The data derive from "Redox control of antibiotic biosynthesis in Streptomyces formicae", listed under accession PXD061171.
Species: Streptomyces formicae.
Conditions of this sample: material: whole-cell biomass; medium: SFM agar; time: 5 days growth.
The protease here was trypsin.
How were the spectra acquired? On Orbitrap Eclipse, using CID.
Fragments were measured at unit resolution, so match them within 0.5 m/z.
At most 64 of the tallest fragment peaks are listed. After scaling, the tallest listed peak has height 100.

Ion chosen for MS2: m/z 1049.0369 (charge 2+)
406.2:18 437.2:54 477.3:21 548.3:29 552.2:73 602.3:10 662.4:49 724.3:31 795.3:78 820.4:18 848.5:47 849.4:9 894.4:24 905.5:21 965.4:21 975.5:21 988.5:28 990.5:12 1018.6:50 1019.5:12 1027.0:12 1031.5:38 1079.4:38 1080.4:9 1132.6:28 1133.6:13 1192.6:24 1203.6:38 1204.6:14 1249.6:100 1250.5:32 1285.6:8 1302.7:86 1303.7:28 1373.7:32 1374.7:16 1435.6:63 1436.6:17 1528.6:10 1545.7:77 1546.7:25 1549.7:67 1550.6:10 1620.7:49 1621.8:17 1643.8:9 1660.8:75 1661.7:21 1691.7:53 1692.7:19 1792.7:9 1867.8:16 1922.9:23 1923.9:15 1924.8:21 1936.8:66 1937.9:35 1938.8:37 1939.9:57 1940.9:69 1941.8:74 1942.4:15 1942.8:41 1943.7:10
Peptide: (+304.21)-TAANWGLNAVAGDDYVR [0.99]
PTMs: a TMTpro tag on the N-terminus
Elemental formula: C86[13C]7H142N24[15N]2O29
Monoisotopic mass: 2096.0612 Da
Mass error: -0.9 ppm
Explained intensity: 73%
Bond coverage: 14 of 16
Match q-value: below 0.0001
Source protein: NADH dehydrogenase (KY5_0937, A0A291Q392)
Species: Streptomyces formicae
Assignments: 1249.6 is y12, 1302.7 is b10, 795.3 is y7, 1545.7 is b13, 1660.8 is b14, 552.2 is y4, 1549.7 is y14, 1435.6 is y13, 437.2 is y3, 1691.7 is y16, 1018.6 is b7, 1620.7 is y15, 662.4 is b4, 848.5 is b5, 1203.6 is b9, 1079.4 is y10, 1373.7 is b11, 1250.5 is y12 M+1, 724.3 is y6, 548.3 is b3, 1132.6 is b8, 1303.7 is b10 M+1, 1546.7 is b13 M+1, 894.4 is y8, 1192.6 is y11, 1922.9 is b16, 905.5 is b6, 477.3 is b2, 965.4 is y9, 1661.7 is b14 M+1, 1692.7 is y16 M+1, 820.4 is a5, 406.2 is b1, 1436.6 is y13 M+1, 1621.8 is y15 M+1, 1374.7 is b11 M+1, 1923.9 is b16 M+1, 1204.6 is b9 M+1, 1133.6 is b8 M+1, 990.5 is a7, 1019.5 is b7 M+1, 1550.6 is y14 M+1, 1080.4 is y10 M+1, 1643.8 is b14-NH3, 849.4 is b5 M+1, 1285.6 is b10-NH3